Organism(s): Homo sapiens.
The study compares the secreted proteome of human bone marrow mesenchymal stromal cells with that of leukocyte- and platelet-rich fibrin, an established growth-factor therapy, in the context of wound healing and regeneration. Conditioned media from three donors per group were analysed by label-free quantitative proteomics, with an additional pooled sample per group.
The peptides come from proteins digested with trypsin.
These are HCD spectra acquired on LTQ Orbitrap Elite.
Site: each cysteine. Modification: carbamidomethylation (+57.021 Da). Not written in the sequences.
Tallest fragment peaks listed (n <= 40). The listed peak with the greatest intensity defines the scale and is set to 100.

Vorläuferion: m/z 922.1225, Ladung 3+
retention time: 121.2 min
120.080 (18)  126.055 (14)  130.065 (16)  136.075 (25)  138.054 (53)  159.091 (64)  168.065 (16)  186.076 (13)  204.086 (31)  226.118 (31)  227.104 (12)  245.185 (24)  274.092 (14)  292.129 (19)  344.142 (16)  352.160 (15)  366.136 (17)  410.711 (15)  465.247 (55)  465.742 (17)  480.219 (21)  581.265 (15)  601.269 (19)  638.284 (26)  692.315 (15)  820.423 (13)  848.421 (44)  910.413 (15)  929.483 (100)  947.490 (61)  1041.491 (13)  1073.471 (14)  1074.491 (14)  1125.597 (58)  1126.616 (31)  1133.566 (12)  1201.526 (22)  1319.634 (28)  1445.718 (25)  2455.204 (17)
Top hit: VDHQTGPIVWGEPGTNGQHAFYQLI
Assignment confidence: 90%
Modified residues: none | Elemental formula: C126H182N34O37 | Monoisotopic mass: 2763.3405 Da | Mass error: +1.9 ppm | Bonds covered: 10 of 24 | Protein match: Glucose-6-phosphate isomerase (GPI, P06744) | Observed mass: 2763.346 Da | Specificity: one end was not made by the enzyme
What each peak is: 120.080 = Imm-F; 136.075 = Imm-Y; 159.091 = Imm-W; 245.185 = y2; 292.129 = YQ internal; 352.160 = b3; 465.247 = b9-H2O++; 465.742 = b9-NH3++; 480.219 = b4; 581.265 = b5; 638.284 = b6; 820.423 = a8; 848.421 = b8; 929.483 = b9-H2O; 947.490 = b9; 1041.491 = b20++; 1133.566 = b10; 1319.634 = b12; 1445.718 = y13